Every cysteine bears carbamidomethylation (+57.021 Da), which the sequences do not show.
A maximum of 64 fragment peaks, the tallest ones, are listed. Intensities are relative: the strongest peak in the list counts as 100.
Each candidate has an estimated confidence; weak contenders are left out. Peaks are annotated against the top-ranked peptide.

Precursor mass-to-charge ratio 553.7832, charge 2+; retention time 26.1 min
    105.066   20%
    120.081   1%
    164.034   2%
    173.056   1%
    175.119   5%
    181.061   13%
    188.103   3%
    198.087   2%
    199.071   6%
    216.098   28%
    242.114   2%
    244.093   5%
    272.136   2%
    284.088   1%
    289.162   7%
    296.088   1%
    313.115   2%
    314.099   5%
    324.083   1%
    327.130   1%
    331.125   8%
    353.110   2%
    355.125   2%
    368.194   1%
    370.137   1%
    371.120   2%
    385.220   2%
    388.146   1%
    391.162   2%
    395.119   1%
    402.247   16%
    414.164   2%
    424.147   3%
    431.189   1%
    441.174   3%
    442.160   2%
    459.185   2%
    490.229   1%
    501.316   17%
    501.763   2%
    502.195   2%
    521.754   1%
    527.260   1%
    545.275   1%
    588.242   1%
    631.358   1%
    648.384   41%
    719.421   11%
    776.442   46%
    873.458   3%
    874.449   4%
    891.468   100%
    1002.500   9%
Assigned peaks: y1 +R (175.12), y2 +N (289.16), y3 +L (402.25), y4 +V (501.32), y5 +F (648.38), y6 +A (719.42), y7 +G (776.44), y8 +D (891.47), b2 +SQ (216.10), b3 +D (331.13), b4 +G (388.15), b5 +A (459.19), y2-NH3 (272.14), y3-NH3 (385.22), y5-NH3 (631.36), y8-H2O (873.46), y8-NH3 (874.45), y9-NH3 (1002.50), b2-H2O (198.09), b2-NH3 (199.07), b3-H2O (313.12), b3-NH3 (314.10), b4-H2O (370.14), b4-NH3 (371.12), b5-H2O (441.17), b5-NH3 (442.16), b6-H2O (588.24), a2 (188.10), a5 (431.19), parent-NH3++ (545.28), int. DG (173.06), int. QD (244.09), int. DGAF (391.16), immonium F (120.08)
Ranked matches: {"SQDGAFVLNR": "firm, 99%"}
Explained intensity: 85%
Backbone bonds with an ion: 8 of 9
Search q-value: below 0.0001
Protein's organism: Ferrimicrobium acidiphilum
Observed mass: 1105.552 Da
Residues whose order the peaks leave open: S1-Q2

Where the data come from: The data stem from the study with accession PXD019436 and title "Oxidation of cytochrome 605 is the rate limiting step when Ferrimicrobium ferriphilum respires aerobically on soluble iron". The sample analysed here came from Ferrimicrobium acidiphilum DSM 19497. The study asks which respiratory proteins let the acidophilic actinobacterium Ferrimicrobium acidiphilum oxidise extracellular ferrous iron, combining in situ absorbance kinetics on intact cells with genomic and proteomic analysis. For the proteome, a single cell pellet was digested and fractionated offline into 12 fractions, each analysed by LC-MS/MS. Sample details: strain: DSM 19497; material: cells. Digestion was done with trypsin. Mass spectrometer: Orbitrap Fusion. Fragmentation method: HCD.